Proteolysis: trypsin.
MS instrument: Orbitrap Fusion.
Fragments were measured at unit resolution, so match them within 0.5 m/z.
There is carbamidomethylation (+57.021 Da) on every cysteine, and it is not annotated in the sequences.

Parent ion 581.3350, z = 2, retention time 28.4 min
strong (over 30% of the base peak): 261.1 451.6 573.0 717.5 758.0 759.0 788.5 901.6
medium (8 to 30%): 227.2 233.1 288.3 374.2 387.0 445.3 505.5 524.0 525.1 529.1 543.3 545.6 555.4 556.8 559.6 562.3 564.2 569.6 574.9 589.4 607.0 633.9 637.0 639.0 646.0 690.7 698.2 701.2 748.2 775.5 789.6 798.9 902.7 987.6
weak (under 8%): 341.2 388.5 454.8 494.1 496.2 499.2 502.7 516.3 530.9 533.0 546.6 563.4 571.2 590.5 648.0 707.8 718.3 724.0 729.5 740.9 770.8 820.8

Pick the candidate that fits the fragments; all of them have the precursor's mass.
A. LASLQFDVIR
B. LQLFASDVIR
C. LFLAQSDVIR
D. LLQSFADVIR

C (LFLAQSDVIR). How many b and y ions does each candidate match? 7 for A, 8 for B, 15 for C and 9 for D.

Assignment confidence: confident
Peaks accounted for: 901.6 = y8, 788.5 = y7, 261.1 = b2, 717.5 = y6, 451.6 = y8²⁺, 902.7 = y8 M+1, 233.1 = a2, 789.6 = y7 M+1, 555.4 = b5-H2O, 445.3 = b4, 589.4 = y5, 288.3 = y2, 374.2 = b3, 987.6 = b9, 775.5 = b7, 571.2 = y5-H2O, 718.3 = y6 M+1, 590.5 = y5 M+1